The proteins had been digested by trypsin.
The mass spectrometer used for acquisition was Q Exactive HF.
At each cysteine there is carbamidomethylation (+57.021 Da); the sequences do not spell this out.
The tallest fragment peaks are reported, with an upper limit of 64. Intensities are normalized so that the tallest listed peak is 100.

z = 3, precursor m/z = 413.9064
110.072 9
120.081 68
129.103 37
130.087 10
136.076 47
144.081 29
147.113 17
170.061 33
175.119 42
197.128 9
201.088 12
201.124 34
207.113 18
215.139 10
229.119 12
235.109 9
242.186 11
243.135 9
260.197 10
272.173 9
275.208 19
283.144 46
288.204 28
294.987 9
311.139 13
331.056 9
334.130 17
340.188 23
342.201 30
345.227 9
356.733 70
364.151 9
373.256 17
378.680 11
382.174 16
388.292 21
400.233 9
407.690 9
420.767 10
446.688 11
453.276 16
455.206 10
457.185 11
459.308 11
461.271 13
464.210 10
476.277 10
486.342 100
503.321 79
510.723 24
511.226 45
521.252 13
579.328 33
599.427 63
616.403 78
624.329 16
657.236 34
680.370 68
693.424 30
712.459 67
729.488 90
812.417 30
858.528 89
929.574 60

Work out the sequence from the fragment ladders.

The precursor m/z of 413.9064 at charge 3+ translates to a neutral mass of 1238.697 Da.

y ladder, starting at 19.018 for water plus a proton, read from the C-terminus:
y1 147.113: +128.095 = K
y2 275.208: +128.095 = K
y3 388.292: +113.084 = L/I
y4 503.321: +115.029 = D
y5 616.403: +113.082 = L/I
y6 729.488: +113.085 = L/I
y7 858.528: +129.040 = E
y8 929.574: +71.046 = A
Going from the last y ion to the whole peptide (MH+): 310.13 = tentatively F + Y, order unknown

b-ion series, N-terminus onward, starting at 1.007 (a proton):
b2 311.139: +310.132 = tentatively F + Y, order unknown
b3 382.174: +71.035 = A
b4 511.226: +129.052 = E

These singly charged ions give only part of the sequence: <310.132>AELLDLKK. Read L as L or I.

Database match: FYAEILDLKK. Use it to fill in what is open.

310.132 Da is FY, whose residues add up to 310.132.
Its calculated mass is 1238.691 Da, and the precursor gives 1238.697.

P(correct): 0.99
What each peak is: y6 at 729.488; y7 at 858.528; y4 at 503.321; y5 at 616.403; y6-NH3++ at 356.733; F immonium at 120.081; y6-NH3 at 712.459; y8 at 929.574; Y immonium at 136.076; a2 at 283.144; b4 at 511.226; y1-H2O at 129.103; int LD-CO at 201.124; int ILD at 342.201; y3 at 388.292; y2 at 275.208; int YA-CO at 207.113; y1 at 147.113; b3 at 382.174; b2 at 311.139; int AE at 201.088; int LD at 229.119; int LK at 242.186; y7-H2O++ at 420.767; y1-NH3 at 130.087; int EI-CO at 215.139; int YA at 235.109; int EI at 243.135; int YAE at 364.151